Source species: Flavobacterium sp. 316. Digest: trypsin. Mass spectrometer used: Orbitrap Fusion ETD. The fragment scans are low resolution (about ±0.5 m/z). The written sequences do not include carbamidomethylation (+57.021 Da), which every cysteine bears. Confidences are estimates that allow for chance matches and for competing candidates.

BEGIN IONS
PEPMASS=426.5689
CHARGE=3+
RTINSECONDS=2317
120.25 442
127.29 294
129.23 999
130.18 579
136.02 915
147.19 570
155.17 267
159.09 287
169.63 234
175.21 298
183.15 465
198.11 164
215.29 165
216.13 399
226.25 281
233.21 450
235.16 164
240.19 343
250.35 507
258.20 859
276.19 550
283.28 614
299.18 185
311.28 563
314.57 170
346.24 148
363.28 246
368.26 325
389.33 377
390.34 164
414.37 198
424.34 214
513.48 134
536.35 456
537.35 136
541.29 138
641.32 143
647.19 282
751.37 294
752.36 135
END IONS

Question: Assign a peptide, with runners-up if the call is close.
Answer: MKGPISQFIEK
ID confidence: 99%

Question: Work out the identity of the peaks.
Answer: 120.25 immonium F, 129.23 y1-H2O, 147.19 y1, 159.09 b3++, 276.19 y2, 389.33 y3, 414.37 b4, 536.35 y4, 537.35 y4 iso1, 751.37 y6, 752.36 y6 iso1